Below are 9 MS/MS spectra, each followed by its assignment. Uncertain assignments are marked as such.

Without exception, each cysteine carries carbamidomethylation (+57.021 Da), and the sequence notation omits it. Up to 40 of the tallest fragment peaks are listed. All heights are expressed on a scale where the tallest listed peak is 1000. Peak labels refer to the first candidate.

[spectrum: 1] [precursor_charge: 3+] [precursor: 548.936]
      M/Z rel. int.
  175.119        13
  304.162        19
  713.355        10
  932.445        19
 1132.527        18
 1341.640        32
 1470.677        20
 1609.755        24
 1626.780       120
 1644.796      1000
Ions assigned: y1 (175.119), y2 (304.162), b6 (713.355), y7 (932.445), y9 (1132.527), b11 (1341.640), b12 (1470.677), p (1644.796)
Ranked matches: {"QLRDAEVERDEER": 0.90}

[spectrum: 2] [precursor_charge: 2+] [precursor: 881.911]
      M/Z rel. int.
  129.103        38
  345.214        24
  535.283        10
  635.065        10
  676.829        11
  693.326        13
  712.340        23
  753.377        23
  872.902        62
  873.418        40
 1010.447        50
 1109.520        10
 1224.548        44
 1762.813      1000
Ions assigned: y1-H2O (129.103), y3 (345.214), y12++ (676.829), y6 (693.326), y13++ (712.340), b7 (753.377), p-H2O++ (872.902), y9 (1010.447), y10 (1109.520), y11 (1224.548), p (1762.813)
Ranked matches: {"[-17.0265]-QEVAKDVTSETSCPTK": 0.90}

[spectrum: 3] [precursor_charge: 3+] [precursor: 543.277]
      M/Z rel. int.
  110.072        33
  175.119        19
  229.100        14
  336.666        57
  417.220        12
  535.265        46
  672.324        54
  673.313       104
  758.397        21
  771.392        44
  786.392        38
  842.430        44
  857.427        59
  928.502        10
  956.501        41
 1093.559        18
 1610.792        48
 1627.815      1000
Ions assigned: nothing assigned
Ranked matches: no confident match

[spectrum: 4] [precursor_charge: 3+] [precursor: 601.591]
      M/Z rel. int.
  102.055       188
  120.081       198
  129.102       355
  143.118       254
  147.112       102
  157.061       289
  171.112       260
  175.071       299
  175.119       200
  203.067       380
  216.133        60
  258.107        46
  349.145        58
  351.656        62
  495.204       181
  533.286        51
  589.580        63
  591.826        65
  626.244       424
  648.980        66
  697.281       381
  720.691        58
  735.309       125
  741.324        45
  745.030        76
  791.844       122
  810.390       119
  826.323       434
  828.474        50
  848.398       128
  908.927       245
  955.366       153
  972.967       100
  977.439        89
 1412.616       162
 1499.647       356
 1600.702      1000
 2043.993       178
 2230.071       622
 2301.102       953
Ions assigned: nothing assigned
Ranked matches: not identified

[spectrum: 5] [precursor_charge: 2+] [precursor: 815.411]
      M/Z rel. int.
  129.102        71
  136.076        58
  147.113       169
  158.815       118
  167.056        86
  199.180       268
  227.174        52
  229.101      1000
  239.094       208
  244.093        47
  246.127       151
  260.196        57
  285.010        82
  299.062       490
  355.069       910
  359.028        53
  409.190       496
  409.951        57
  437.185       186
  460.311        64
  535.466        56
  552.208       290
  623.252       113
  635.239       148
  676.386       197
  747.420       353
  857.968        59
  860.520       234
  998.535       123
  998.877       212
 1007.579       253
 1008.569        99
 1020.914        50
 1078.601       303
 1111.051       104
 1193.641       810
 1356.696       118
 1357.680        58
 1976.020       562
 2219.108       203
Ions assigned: nothing assigned
Ranked matches: no reliable match

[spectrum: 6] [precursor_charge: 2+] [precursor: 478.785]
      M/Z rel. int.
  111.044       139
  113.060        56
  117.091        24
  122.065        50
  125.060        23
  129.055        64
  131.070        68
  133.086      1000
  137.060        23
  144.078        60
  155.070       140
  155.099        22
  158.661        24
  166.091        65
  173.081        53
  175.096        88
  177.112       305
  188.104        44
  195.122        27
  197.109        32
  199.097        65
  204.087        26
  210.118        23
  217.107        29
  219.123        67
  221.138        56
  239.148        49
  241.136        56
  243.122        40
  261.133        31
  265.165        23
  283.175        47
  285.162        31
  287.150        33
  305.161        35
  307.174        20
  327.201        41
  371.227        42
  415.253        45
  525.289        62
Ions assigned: nothing assigned
Ranked matches: none found

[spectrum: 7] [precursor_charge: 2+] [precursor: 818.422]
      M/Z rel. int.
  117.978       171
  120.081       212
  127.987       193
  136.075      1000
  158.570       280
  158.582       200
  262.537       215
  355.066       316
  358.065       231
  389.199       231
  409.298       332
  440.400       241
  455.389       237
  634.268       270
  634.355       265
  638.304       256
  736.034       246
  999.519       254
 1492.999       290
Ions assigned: nothing assigned
Ranked matches: no reliable match

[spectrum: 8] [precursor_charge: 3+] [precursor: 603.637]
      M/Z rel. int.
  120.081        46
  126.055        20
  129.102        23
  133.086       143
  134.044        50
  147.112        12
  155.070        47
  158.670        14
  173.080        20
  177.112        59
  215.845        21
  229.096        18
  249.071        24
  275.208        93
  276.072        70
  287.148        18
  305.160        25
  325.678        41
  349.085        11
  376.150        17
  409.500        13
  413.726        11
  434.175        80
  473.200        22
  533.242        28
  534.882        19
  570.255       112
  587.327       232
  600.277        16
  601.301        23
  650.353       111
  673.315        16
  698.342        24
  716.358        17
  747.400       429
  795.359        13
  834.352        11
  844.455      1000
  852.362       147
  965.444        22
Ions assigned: nothing assigned
Ranked matches: unidentified

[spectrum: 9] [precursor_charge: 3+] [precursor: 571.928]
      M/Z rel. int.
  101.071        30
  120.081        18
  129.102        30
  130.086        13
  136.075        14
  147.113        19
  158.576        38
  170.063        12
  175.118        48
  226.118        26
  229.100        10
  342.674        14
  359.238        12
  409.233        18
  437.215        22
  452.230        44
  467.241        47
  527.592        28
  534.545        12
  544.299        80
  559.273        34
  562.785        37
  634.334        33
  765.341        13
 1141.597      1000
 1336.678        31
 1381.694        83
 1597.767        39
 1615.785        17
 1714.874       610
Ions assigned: nothing assigned
Ranked matches: no reliable match

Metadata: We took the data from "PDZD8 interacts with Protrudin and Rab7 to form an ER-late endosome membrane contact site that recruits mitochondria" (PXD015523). The biological source of the sample is Homo sapiens. DSP-crosslinked HCT116 lysates; antibody pull-down on protein G magnetic beads, on-column trypsin digestion, C18 StageTips; 50 cm PepMap column, 140 min gradient, Q Exactive Plus, data-dependent top-10 HCD; MaxQuant/Andromeda peak lists. The proteins underwent trypsin digestion. The instrument in this experiment was Q Exactive Plus. Charge deconvolution was applied to those fragments whose charge was readable.